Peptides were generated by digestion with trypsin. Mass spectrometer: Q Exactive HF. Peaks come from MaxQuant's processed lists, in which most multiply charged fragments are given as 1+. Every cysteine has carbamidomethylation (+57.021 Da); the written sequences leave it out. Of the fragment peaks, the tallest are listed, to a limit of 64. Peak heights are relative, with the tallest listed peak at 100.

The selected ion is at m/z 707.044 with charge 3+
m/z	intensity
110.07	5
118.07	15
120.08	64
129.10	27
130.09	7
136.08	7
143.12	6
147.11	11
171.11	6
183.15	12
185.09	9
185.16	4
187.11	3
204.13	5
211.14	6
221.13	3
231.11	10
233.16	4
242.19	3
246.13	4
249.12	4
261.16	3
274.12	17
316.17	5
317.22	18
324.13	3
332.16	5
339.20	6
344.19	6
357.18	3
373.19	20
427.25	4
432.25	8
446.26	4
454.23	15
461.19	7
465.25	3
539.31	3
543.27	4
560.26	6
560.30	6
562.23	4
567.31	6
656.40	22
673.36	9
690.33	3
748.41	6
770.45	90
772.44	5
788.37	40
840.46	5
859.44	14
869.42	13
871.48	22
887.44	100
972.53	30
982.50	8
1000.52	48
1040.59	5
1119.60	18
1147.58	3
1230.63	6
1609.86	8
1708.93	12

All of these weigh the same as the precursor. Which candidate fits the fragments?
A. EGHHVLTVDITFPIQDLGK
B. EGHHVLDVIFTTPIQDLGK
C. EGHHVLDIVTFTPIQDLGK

B. Matched b and y fragment ions: 9 for A, 16 for B and 13 for C.

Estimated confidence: 99%
Fragment matches:
887.44 → b_8
770.45 → y_7
120.08 → immonium F
1000.52 → b_9
788.37 → b_7
972.53 → y_9
129.10 → y_1-H2O
871.48 → y_8
1119.60 → y_10
317.22 → y_3
454.23 → internal-PIQD
859.44 → a_8
869.42 → b_8-H2O
183.15 → internal-PI-CO
147.11 → y_1
231.11 → internal-FT-H2O
982.50 → b_9-H2O
432.25 → y_4
461.19 → b_4
130.09 → y_1-NH3
171.11 → internal-LG
339.20 → internal-PIQ
143.12 → internal-LG-CO
560.26 → b_5
560.30 → y_5
567.31 → internal-PIQDL
1230.63 → b_11-H2O
211.14 → internal-PI
110.07 → immonium H
204.13 → y_2
249.12 → internal-FT
233.16 → internal-IF-CO
357.18 → internal-IQD
1147.58 → b_10
221.13 → internal-FT-CO
187.11 → y_2-NH3
324.13 → b_3
465.25 → internal-HVLD
261.16 → internal-IF